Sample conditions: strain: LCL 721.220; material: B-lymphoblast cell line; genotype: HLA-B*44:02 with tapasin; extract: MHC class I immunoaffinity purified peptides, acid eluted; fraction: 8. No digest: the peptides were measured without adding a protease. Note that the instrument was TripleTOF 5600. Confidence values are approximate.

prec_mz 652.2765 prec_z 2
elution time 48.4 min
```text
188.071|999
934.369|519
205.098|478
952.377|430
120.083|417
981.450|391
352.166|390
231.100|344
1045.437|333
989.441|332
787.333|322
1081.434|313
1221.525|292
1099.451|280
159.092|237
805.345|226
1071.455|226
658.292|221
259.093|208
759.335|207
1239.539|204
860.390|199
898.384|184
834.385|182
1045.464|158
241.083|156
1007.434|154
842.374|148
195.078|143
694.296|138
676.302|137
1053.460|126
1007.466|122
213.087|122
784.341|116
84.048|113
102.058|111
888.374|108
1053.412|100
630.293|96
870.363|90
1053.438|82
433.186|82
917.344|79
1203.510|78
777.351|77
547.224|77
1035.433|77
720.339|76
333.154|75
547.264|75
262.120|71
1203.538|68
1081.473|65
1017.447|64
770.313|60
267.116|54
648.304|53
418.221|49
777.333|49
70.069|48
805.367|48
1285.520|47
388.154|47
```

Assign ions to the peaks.
120.083 -> immonium F, 159.092 -> immonium W, 205.098 -> y1, 231.100 -> a2, 241.083 -> b2-H2O, 259.093 -> b2, 262.120 -> internal-FN, 352.166 -> y2, 388.154 -> b3-H2O, 418.221 -> internal-FNR, 433.186 -> internal-REM[Oxidation], 547.264 -> internal-EFNR, 648.304 -> a5, 658.292 -> b5-H2O, 676.302 -> b5, 777.351 -> a6, 784.341 -> y5, 787.333 -> b6-H2O, 805.345 -> b6, 834.385 -> y6-CH4SO, 898.384 -> y6, 934.369 -> b7-H2O, 952.377 -> b7, 981.450 -> y7-CH4SO, 1045.464 -> y7, 1071.455 -> a8, 1081.434 -> b8-H2O, 1099.451 -> b8

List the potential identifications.
EEFNREM[Oxidation]FW, firm, 99%

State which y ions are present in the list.
y1, y2, y5, y6 and y7.